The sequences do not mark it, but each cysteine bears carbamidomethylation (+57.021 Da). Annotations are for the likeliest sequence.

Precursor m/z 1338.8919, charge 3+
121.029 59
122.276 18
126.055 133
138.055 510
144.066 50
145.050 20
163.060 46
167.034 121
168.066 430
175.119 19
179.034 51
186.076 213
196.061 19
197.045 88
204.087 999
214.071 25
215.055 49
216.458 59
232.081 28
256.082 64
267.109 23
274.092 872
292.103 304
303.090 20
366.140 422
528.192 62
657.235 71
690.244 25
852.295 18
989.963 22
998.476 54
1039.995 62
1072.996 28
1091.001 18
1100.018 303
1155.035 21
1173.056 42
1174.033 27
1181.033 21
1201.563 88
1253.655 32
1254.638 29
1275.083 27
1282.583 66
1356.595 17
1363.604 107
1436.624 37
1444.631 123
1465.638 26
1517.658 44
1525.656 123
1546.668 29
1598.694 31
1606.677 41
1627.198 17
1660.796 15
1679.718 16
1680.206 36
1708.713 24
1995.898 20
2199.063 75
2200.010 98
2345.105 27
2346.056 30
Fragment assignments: none
Best hit: unidentified

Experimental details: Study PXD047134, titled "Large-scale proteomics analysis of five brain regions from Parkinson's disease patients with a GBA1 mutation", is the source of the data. The origin of the sample is Homo sapiens. Sample details: material: brain tissue; clinical group: idiopathic Parkinson's disease. Enzyme: trypsin. These are HCD spectra acquired on Q Exactive HF.